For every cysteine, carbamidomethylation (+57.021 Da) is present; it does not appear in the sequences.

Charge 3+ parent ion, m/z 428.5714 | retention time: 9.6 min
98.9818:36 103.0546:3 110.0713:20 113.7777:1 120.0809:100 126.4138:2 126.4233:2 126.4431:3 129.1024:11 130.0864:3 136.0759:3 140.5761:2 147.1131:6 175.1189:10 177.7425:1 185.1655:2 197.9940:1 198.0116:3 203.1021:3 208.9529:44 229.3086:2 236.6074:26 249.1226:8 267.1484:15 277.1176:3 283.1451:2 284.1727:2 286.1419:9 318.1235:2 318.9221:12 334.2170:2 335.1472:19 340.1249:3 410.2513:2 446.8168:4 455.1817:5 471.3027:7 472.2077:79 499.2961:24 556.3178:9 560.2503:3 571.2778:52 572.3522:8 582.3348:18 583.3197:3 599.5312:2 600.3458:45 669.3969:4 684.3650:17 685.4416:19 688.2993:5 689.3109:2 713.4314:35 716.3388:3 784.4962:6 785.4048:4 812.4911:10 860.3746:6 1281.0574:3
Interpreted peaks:
ion	m/z
H immonium	110.0713
y1	175.1189
y3^2	236.6074
y4^2	286.1419
y2-NH3	318.1235
y2	335.1472
b4-H2O	410.2513
y3-NH3	455.1817
a5	471.3027
y3	472.2077
b5	499.2961
y4	571.2778
a6	572.3522
b6-H2O	582.3348
b6-NH3	583.3197
b6	600.3458
y5	684.3650
b7	713.4314
y6	785.4048
b8	812.4911
First choice: RLGTATLVHCR
Est. probability: 99%
Mods: only the fixed ones; Molecular formula: C53H94N20O15S; Calculated mass: 1282.6928 Da; Precursor mass error: -0.4 ppm; Intensity explained: 54%; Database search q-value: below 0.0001; Protein: Protein-tyrosine-phosphatase (SMACR_08874, A0A8S8ZGP9); Location: 591-601; Taxon: Sordaria macrospora; Precursor neutral mass: 1282.692 Da; Order not fixed by the main ion series: R1-A5

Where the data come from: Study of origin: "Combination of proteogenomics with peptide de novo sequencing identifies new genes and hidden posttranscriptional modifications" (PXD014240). The sample under study is from Sordaria macrospora. The sample was digested using trypsin.